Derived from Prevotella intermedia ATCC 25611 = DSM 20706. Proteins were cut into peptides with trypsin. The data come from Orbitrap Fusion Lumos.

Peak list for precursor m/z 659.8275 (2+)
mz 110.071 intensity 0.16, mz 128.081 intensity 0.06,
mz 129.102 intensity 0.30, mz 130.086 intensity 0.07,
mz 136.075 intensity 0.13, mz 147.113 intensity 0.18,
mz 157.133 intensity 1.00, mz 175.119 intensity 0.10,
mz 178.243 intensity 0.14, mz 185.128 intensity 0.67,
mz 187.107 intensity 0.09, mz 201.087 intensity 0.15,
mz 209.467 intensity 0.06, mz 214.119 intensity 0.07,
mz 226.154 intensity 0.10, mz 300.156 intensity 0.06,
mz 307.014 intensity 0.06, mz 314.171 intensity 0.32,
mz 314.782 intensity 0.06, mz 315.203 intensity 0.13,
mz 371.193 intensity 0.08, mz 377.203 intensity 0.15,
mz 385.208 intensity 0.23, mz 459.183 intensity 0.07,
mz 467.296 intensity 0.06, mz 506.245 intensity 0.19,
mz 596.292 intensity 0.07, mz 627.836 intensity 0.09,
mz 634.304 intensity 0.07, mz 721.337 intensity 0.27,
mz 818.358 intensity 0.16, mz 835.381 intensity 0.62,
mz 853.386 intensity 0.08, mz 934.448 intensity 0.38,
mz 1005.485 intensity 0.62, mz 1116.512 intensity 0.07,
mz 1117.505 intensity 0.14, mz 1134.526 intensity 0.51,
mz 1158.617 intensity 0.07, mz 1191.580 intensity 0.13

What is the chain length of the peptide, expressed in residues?
It contains 12 residues.

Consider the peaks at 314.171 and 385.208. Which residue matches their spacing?
The difference is 71.037, which corresponds to alanine (A), residue mass 71.037.

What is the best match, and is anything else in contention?
AIEAVNSQETEK
Reliability: near certain, 99%

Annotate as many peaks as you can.
129.10 y(1)-H2O+; 130.09 y(1)-NH3+; 147.11 y(1)+; 157.13 a(2)+; 185.13 b(2)+; 201.09 internal EA; 214.12 internal VN; 300.16 internal EAV; 314.17 b(3)+; 377.20 y(3)+; 385.21 b(4)+; 459.18 internal NSQE; 506.25 y(4)+; 634.30 y(5)+; 721.34 y(6)+; 818.36 y(7)-NH3+; 835.38 y(7)+; 934.45 y(8)+; 1005.49 y(9)+; 1116.51 y(10)-H2O+; 1117.51 y(10)-NH3+; 1134.53 y(10)+
Likely co-fragmented peptide: KPGAIGAC(+57.02)SYPAK, 2+, precursor 660.34. Ions: 226.15 b(2)+; 315.20 y(3)+; 467.30 b(5)+; 853.39 y(8)+; 1191.58 y(12)+